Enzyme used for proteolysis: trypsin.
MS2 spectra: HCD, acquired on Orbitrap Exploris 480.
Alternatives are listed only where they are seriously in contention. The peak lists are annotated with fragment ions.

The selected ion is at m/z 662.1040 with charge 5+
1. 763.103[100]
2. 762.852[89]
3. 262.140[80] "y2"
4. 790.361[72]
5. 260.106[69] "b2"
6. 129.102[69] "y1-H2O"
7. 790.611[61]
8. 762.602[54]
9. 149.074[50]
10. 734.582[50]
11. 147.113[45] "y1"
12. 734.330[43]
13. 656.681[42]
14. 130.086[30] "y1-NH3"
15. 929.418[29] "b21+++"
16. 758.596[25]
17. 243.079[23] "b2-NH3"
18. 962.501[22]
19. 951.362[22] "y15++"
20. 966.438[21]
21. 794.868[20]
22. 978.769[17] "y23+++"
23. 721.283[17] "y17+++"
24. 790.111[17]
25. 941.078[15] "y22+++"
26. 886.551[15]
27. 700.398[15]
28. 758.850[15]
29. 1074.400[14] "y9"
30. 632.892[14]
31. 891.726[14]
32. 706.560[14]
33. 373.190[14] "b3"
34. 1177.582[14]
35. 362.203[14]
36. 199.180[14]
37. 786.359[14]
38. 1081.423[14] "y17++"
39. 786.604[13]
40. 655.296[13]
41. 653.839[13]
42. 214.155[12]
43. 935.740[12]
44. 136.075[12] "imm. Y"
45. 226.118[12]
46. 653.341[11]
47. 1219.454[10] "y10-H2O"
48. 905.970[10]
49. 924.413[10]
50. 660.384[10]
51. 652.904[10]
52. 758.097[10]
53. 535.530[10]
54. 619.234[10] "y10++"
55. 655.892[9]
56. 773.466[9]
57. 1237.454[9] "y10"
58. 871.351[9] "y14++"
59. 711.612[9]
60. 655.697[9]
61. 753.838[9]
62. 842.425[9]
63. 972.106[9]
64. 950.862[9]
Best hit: MQILVERFKPYC(cam)NFDKYDEDH(cam)SGDDK (0.20) or MQILVERFKPYC(cam)NFDKYDE(cam)DHSGDDK (0.05) or none of these (0.75)
Measured neutral mass: 3305.484 Da